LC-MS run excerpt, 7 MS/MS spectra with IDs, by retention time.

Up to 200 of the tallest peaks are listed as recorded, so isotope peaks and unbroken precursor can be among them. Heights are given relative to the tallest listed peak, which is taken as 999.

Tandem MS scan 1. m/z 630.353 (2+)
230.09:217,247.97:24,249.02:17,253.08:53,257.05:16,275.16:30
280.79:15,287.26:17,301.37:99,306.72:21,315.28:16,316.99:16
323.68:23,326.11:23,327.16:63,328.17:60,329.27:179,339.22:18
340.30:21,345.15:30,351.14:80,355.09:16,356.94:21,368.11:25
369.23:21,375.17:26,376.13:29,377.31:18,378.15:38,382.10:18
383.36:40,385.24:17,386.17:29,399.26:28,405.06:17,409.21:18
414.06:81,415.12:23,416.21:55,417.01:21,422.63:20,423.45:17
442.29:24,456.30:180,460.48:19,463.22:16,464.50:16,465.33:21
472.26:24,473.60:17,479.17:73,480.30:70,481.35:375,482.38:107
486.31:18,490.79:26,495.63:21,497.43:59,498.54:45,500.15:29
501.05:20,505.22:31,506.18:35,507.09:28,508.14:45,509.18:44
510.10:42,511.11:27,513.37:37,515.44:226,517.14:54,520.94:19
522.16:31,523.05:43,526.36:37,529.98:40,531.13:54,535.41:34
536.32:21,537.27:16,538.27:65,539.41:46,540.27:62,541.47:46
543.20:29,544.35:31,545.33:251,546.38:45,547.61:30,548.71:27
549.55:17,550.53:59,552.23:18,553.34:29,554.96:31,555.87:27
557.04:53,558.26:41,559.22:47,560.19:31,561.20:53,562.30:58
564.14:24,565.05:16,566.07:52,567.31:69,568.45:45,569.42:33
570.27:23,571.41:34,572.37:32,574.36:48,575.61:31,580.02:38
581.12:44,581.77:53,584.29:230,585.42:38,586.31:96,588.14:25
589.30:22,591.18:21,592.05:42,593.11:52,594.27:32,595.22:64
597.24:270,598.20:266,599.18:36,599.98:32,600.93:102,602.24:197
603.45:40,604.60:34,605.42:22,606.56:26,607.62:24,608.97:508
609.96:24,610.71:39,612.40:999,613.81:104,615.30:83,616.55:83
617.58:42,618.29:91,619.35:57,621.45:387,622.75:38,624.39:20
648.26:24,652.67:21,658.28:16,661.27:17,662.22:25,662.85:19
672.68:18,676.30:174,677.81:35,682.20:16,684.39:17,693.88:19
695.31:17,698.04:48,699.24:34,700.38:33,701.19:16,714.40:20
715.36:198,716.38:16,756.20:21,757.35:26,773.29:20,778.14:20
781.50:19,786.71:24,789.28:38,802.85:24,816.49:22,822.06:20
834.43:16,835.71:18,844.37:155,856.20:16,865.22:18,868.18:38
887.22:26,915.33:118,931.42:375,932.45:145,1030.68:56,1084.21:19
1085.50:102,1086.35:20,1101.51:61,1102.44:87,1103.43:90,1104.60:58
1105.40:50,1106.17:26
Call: [+229.1629]-VSEMPAAK[+42.0106]R [0.99]
Mods: a TMT 6/10/11-plex tag on the N-terminus and acetylation on K8 | Formula: C51[13C]4H95N14[15N]O16S | Calculated monoisotopic mass: 1258.6906 Da | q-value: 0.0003 | Residues the ladder does not order: S2-E3, P5-A7
Peak identities: y2 = 345.15 | y5 = 584.29 | y6 = 715.36 | y8 = 931.42 | b1 = 329.27 | b3 = 545.33 | b4 = 676.30 | b7 = 915.33 | b8 = 1085.50 | y7 or b6 = 844.37 | prec-H2O++ = 621.45 | b3 iso1 = 546.38 | y5 iso1 = 585.42 | y6 iso1 = 716.38 | y8 iso1 = 932.45 | b8 iso1 = 1086.35

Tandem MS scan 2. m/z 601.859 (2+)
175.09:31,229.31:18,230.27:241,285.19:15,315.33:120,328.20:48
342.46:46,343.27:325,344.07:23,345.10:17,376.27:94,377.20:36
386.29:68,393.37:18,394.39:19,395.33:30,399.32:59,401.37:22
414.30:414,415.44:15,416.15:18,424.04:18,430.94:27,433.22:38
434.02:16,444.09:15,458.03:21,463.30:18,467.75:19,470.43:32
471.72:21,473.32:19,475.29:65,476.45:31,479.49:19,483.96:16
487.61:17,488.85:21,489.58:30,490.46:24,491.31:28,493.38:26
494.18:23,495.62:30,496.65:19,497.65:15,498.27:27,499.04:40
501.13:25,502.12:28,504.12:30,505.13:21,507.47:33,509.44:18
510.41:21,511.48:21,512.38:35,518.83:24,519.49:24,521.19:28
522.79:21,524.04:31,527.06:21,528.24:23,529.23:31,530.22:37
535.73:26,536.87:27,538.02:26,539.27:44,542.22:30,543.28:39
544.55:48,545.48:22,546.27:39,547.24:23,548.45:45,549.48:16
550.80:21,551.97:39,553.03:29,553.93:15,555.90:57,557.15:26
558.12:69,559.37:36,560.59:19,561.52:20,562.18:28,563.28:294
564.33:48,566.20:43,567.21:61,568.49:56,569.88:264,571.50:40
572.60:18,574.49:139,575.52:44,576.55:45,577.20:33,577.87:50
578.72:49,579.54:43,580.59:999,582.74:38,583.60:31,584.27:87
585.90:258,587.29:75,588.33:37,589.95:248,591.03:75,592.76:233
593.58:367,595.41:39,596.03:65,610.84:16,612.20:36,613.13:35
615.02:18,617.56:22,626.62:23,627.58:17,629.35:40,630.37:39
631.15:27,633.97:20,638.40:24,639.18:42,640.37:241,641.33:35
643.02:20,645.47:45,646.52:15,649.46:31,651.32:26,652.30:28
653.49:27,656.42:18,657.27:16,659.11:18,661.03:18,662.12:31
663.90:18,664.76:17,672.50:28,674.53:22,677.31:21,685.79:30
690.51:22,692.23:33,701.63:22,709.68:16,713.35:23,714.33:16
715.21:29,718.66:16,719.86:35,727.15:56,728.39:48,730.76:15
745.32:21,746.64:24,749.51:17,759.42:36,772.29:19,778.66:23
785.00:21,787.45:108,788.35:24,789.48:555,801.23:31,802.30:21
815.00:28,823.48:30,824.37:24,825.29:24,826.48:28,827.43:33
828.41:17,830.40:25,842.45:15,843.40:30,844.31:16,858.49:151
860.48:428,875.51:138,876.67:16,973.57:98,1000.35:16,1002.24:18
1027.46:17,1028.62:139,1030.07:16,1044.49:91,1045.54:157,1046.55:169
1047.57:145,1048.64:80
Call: [+229.1629]-LAPEFAK[+42.0106]R [0.99]
Mods: a TMT 6/10/11-plex tag on the N-terminus and acetylation on K7 | Formula: C53[13C]4H92N13[15N]O14 | Calculated monoisotopic mass: 1201.7022 Da | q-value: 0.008 | Residues the ladder does not order: P3-E4
Peak identities: y1 = 175.09 | y4 = 563.28 | y6 = 789.48 | y7 = 860.48 | b1 = 343.27 | b2 = 414.30 | b4 = 640.37 | b5 = 787.45 | b6 = 858.49 | b7 = 1028.62 | b3-H2O = 493.38 | a1 = 315.33 | prec-H2O++ = 592.76 | b2 iso1 = 415.44 | y4 iso1 = 564.33 | b4 iso1 = 641.33 | b5 iso1 = 788.35

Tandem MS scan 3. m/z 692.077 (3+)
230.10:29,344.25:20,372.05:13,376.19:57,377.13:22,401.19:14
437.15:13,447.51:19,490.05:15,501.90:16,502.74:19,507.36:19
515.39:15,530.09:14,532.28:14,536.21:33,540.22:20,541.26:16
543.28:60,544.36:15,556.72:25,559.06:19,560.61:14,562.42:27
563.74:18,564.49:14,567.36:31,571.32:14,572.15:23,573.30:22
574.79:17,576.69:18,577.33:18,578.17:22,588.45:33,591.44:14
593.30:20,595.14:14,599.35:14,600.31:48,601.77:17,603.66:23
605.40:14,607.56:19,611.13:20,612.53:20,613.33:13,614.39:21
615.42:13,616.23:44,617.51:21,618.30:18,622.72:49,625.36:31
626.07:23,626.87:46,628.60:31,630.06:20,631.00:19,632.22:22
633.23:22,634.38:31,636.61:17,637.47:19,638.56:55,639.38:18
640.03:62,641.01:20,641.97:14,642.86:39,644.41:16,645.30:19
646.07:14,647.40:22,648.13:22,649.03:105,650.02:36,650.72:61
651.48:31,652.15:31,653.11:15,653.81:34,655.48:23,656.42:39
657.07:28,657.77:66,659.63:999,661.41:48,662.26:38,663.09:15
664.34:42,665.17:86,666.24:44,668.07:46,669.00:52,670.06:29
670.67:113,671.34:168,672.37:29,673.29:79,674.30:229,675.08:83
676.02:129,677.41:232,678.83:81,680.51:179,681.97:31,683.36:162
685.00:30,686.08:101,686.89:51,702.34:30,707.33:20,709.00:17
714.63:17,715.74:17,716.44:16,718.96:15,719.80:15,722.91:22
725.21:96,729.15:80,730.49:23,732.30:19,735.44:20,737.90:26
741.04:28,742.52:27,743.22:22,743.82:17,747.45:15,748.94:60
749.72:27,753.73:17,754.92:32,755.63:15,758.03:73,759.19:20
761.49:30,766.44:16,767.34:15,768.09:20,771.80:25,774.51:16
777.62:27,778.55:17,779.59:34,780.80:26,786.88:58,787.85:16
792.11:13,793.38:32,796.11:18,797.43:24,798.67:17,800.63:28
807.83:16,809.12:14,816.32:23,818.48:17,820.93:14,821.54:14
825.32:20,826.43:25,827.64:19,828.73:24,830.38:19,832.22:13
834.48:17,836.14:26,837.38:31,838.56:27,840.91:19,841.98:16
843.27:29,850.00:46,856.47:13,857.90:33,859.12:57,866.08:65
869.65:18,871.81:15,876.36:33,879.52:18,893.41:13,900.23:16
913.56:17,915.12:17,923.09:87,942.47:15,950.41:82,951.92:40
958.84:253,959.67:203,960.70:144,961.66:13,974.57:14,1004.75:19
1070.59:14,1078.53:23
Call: [+229.1629]-NGTGGLFQGK[+42.0106]TPLRK[+229.1629] [0.99]
Mods: a TMT 6/10/11-plex tag on the N-terminus, acetylation on K10 and a TMT 6/10/11-plex tag on K15 | Formula: C87[13C]8H158N24[15N]2O25 | Calculated monoisotopic mass: 2073.2101 Da | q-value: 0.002 | Residues the ladder does not order: N1-T11, P12-R14
Peak identities: y1 = 376.19 | y4 = 742.52 | prec-H2O+++ = 686.08

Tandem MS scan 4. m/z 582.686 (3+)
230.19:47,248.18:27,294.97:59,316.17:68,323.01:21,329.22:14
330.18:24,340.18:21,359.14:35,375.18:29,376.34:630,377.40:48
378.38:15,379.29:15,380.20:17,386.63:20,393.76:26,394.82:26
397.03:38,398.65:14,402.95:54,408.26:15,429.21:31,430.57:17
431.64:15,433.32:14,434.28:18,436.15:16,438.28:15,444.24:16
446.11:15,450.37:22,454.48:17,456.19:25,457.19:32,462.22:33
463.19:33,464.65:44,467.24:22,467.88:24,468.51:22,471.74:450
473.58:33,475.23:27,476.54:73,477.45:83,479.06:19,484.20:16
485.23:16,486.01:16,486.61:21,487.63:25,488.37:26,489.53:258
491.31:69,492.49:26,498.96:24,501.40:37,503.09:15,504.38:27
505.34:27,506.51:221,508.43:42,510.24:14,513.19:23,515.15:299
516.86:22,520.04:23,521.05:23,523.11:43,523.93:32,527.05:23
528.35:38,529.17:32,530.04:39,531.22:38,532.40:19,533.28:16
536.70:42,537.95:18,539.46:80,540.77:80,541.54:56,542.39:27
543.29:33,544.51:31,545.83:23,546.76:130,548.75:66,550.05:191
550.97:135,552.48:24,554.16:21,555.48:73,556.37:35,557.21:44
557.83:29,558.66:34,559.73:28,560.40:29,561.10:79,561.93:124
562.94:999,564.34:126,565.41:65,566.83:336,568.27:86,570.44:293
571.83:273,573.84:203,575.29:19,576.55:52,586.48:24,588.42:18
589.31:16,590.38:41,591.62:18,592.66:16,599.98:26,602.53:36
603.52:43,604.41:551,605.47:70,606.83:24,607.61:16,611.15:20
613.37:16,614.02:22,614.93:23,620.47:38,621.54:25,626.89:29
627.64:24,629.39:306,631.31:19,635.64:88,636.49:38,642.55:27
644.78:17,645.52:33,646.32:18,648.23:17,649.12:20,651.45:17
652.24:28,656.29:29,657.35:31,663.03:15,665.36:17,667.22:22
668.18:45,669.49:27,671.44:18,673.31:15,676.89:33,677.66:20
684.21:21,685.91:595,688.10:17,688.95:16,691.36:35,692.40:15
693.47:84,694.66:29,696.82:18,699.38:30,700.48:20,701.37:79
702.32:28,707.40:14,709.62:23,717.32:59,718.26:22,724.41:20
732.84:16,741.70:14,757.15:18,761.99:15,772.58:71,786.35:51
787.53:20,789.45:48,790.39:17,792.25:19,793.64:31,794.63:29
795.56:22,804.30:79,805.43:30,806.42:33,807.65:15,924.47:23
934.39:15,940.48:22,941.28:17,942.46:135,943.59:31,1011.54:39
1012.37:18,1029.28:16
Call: [+229.1629]-DGVTVAK[+42.0106]SIDLK[+229.1629] [0.99]
Mods: a TMT 6/10/11-plex tag on the N-terminus, acetylation on K7 and a TMT 6/10/11-plex tag on K12 | Formula: C72[13C]8H138N16[15N]2O24 | Calculated monoisotopic mass: 1745.0340 Da | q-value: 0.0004 | Residues the ladder does not order: D1-V3, T4-K7, S8-I9
Peak identities: y1 = 376.34 | y2 = 489.53 | y3 = 604.41 | b3 = 501.40 | b7 = 942.46 | b7++ = 471.74 | b9++ = 571.83 | b10++ = 629.39 | b11++ = 685.91 | b8-H2O++ = 506.51 | b9-H2O++ = 562.94 | b8++ or y7-NH3++ = 515.15 | y8-NH3++ or y8-H2O++ = 564.34 | y1 iso1 = 377.40 | y3 iso1 = 605.47 | b7 iso1 = 943.59

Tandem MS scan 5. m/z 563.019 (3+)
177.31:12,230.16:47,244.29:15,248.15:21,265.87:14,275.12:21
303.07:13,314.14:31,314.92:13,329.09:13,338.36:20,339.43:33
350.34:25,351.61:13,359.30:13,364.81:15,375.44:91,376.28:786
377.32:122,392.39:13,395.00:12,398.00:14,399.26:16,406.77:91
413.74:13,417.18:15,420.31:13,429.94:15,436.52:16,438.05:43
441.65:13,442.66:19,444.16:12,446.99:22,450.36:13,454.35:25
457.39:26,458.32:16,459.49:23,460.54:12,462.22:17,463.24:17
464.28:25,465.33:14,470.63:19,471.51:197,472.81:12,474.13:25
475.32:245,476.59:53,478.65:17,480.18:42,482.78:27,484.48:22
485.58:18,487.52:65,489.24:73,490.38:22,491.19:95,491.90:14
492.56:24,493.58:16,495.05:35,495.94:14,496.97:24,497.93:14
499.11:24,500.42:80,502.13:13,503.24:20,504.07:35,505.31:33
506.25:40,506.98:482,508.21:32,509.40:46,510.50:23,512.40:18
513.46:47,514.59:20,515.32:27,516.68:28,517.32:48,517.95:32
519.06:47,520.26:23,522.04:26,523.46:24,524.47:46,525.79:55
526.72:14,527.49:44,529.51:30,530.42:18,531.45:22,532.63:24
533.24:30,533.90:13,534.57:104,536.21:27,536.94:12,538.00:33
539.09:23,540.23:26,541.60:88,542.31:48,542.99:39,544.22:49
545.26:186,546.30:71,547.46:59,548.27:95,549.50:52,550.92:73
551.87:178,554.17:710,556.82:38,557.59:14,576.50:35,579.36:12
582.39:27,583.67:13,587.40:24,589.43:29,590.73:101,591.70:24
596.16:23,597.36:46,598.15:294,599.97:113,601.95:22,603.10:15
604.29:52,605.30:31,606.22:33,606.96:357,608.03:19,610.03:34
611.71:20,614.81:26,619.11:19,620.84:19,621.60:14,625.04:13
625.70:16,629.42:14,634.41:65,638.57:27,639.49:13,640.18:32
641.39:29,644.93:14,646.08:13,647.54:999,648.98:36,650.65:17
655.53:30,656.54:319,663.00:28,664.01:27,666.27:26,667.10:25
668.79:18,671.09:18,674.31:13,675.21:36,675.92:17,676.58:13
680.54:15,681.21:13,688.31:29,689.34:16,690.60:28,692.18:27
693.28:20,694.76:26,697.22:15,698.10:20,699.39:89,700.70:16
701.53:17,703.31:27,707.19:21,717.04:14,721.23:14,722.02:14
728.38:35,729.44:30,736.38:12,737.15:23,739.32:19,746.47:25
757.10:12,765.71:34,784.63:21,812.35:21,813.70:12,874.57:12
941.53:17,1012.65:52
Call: [+229.1629]-VAEK[+42.0106]LEALSVK[+229.1629] [0.98]
Mods: a TMT 6/10/11-plex tag on the N-terminus, acetylation on K4 and a TMT 6/10/11-plex tag on K11 | Formula: C71[13C]8H137N15[15N]2O22 | Calculated monoisotopic mass: 1686.0333 Da | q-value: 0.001 | Residues the ladder does not order: V1-K4, L8-S9
Peak identities: y1 = 376.28 | y2 = 475.32 | y5 = 746.47 | b4 = 699.39 | b5++ = 406.77 | b6++ = 471.51 | b7 = 1012.65 | b7++ = 506.98 | b9++ = 606.96 | b10++ = 656.54 | y3-NH3 = 545.26 | b8-H2O++ = 554.17 | b10-H2O++ = 647.54 | y1 iso1 = 377.32 | y3-NH3 iso1 = 546.30

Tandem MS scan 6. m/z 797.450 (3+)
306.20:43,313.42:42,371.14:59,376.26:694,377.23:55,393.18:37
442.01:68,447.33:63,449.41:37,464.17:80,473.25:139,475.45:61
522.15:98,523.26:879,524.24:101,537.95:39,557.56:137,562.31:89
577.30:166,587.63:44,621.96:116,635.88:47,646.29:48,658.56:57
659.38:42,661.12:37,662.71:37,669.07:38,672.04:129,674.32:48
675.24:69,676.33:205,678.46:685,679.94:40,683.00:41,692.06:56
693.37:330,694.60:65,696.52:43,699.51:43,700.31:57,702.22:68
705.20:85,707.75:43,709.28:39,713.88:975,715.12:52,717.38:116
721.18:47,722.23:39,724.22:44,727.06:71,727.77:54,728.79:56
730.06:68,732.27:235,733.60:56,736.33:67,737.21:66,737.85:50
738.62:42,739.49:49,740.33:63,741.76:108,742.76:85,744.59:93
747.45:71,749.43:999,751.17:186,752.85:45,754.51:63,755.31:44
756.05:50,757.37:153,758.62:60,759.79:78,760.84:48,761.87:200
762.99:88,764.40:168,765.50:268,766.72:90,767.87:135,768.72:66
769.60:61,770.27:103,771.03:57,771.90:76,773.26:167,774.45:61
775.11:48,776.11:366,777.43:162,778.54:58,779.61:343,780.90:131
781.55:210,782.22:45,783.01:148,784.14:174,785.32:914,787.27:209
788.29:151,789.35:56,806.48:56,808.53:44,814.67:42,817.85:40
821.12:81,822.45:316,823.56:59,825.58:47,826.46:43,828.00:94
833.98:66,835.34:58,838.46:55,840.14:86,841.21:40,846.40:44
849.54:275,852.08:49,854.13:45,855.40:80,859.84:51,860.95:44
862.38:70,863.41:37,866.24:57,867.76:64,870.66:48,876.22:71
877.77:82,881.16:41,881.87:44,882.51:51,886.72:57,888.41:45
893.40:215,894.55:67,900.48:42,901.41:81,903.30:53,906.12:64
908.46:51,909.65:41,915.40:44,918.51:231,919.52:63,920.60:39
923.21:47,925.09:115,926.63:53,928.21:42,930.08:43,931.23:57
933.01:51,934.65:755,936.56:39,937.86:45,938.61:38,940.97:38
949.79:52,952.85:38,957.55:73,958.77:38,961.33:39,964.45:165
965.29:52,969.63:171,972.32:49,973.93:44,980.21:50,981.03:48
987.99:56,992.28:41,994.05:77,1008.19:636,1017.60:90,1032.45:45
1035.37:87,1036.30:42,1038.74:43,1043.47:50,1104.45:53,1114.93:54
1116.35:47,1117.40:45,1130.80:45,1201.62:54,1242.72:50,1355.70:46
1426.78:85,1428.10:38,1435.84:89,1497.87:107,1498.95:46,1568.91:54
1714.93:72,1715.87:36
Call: [+229.1629]-IEDLSQQAQLAAAEK[+42.0106]FK[+229.1629] [0.99]
Mods: a TMT 6/10/11-plex tag on the N-terminus, acetylation on K15 and a TMT 6/10/11-plex tag on K17 | Formula: C101[13C]8H178N24[15N]2O33 | Calculated monoisotopic mass: 2389.3259 Da | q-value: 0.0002 | Residues the ladder does not order: I1-L4, A8-Q9
Peak identities: y1 = 376.26 | y2 = 523.26 | y3 = 693.37 | y4 = 822.45 | y5 = 893.40 | y6 = 964.45 | b4 = 700.31 | b5 = 787.27 | b6 = 915.40 | b7 = 1043.47 | b9++ = 621.96 | b10 = 1355.70 | b10++ = 678.46 | b11 = 1426.78 | b11++ = 713.88 | b12 = 1497.87 | b12++ = 749.43 | b13++ = 785.32 | b14++ = 849.54 | b15++ = 934.65 | b16++ = 1008.19 | y3-NH3 = 676.33 | y7-H2O = 1017.60 | b13-H2O++ = 776.11 | y1 iso1 = 377.23 | y2 iso1 = 524.24 | y4 iso1 = 823.56 | y5 iso1 = 894.55 | y6 iso1 = 965.29 | b12 iso1 = 1498.95

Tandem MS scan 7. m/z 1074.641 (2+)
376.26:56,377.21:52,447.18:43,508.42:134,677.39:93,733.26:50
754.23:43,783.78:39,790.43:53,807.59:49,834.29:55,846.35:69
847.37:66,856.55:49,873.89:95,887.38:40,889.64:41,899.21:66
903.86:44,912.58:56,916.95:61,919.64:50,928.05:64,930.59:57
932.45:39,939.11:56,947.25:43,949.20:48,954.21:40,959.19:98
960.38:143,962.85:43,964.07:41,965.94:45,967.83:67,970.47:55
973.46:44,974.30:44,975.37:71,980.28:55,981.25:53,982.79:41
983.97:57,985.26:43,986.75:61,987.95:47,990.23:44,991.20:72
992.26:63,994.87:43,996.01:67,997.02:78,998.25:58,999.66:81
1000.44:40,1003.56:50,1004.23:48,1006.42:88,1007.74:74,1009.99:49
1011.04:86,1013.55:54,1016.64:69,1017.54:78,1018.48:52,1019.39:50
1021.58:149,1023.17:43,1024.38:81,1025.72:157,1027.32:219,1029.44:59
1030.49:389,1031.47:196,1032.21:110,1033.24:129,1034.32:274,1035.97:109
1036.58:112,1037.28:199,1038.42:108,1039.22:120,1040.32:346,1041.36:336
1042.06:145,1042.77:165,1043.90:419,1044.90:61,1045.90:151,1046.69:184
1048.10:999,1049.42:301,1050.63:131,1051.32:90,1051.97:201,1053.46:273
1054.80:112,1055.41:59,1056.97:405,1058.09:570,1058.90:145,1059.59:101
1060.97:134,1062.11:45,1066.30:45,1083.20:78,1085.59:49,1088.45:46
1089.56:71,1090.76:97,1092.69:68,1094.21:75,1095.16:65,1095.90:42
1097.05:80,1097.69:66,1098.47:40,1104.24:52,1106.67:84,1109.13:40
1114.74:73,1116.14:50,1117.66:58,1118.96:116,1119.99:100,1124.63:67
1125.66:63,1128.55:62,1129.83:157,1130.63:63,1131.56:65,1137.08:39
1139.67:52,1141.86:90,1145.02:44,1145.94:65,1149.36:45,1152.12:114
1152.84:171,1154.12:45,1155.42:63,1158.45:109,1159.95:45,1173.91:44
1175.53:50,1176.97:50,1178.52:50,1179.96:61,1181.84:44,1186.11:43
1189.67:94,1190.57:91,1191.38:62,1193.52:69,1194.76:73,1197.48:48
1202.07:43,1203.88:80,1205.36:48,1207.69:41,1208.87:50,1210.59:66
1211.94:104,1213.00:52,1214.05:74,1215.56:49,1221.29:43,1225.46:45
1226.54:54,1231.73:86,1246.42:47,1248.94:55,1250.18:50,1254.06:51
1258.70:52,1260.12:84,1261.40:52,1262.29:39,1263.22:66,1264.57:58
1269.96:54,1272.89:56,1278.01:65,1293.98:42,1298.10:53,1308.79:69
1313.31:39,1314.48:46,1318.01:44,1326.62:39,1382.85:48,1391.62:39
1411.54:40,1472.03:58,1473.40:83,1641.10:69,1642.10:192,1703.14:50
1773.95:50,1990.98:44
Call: [+229.1629]-FMPAGLIAGASLLMVAK[+229.1629] [0.90]
Mods: a TMT 6/10/11-plex tag on the N-terminus and a TMT 6/10/11-plex tag on K17 | Formula: C94[13C]8H172N20[15N]2O23S2 | Calculated monoisotopic mass: 2147.2616 Da | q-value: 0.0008 | Residues the ladder does not order: F1-M2, P3-G5, G9-A10, S11-L12, M14-V15
Peak identities: y1 = 376.26 | y2 = 447.18 | y4 = 677.39 | y5 = 790.43 | y10 = 1189.67 | b2 = 508.42 | b5 = 733.26 | b6 = 846.35 | b8 = 1030.49 | b10 = 1158.45 | a9 = 1059.59 | b8 iso1 = 1031.47

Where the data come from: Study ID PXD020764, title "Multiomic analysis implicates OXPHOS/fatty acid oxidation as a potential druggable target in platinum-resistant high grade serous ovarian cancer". The material is from Homo sapiens. Conditions of this sample: material: cells; health: high grade serous ovarian cancer; extract: acetyl-lysine peptide enrichment (acetylome); multiplexed conditions: cell line pairs (platinum-sensitive and resistant), carboplatin 8 h, 24 h or vehicle, plus bridge channel. Proteins were digested with trypsin. Mass spectrometer Orbitrap Fusion, fragmentation CID. Fragment m/z values are accurate only to about 0.5.